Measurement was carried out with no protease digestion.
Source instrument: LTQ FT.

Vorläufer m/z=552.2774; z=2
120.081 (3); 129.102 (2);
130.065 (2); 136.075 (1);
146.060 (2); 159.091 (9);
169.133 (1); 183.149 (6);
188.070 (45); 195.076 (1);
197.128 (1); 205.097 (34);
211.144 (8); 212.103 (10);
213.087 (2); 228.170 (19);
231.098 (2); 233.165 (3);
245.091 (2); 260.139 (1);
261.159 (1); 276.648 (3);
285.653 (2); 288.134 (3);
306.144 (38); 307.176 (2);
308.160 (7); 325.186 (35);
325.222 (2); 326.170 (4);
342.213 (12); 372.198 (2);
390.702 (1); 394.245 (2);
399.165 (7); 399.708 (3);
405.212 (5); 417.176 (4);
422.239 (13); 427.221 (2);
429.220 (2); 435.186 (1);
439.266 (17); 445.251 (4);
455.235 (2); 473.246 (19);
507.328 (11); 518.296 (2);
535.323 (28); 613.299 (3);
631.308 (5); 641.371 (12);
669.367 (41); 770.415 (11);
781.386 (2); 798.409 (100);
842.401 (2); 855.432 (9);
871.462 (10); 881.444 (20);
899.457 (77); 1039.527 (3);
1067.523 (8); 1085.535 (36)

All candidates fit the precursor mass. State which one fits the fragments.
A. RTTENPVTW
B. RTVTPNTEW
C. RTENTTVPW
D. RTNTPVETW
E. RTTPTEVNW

Answer D: RTNTPVETW.

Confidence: confident
Fragment annotation: 798.41 [b7], 899.46 [b8], 669.37 [b6], 306.14 [y2], 205.10 [y1], 881.44 [b8-H2O], 473.25 [b4], 641.37 [a6], 770.42 [a7], 871.46 [a8], 159.09 [W immonium], 308.16 [PVE-H2O internal], 631.31 [y5], 326.17 [PVE internal], 445.25 [a4], 417.18 [y3-H2O], 288.13 [y2-H2O], 276.65 [b5-H2O++], 613.30 [y5-H2O], 399.71 [b7++], 427.22 [TPVE internal], 455.24 [b4-H2O], 781.39 [b7-NH3], 231.10 [ET internal], 213.09 [ET-H2O internal], 285.65 [b5++], 372.20 [b3], 169.13 [PV-CO internal], 435.19 [y3], 197.13 [PV internal], 390.70 [b7-H2O++]